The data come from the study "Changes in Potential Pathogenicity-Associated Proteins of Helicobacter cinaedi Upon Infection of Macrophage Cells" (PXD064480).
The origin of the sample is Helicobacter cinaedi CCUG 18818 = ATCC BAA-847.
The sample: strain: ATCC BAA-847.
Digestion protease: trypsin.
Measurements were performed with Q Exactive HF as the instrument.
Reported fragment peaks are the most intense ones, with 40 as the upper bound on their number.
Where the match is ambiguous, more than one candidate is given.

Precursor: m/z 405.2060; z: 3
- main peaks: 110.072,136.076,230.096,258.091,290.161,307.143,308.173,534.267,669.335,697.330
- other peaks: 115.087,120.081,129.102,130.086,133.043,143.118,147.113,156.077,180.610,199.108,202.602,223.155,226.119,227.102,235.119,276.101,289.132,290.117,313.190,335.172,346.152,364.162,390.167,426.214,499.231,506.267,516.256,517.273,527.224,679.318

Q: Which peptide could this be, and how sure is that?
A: GIHPEYIPC(cam)K
Confidence: almost certain

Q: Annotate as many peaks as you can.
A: 147.113 -> y1, 307.143 -> y2, 202.602 -> y3²⁺, 308.173 -> b3, 534.267 -> b5, 697.330 -> b6, 129.102 -> y1-H2O, 130.086 -> y1-NH3, 289.132 -> y2-H2O, 290.117 -> y2-NH3, 290.161 -> b3-H2O, 516.256 -> b5-H2O, 679.318 -> b6-H2O, 143.118 -> a2, 669.335 -> a6, 199.108 -> int PE-CO, 227.102 -> int PE, 230.096 -> int PC(cam)-CO, 235.119 -> int HP, 258.091 -> int PC(cam), 346.152 -> int HPE-H2O, 364.162 -> int HPE, 390.167 -> int PEY, 527.224 -> int HPEY, 110.072 -> imm(H), 133.043 -> imm(C(cam)), 136.076 -> imm(Y)

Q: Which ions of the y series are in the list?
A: y1, y2 and y3.

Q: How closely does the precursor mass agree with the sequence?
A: Against the calculated m/z of 405.2060, the error is 0.0 ppm.

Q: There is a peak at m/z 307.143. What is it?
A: The ion y2 accounts for m/z 307.143: the last 2 residues (CK), charge 1+.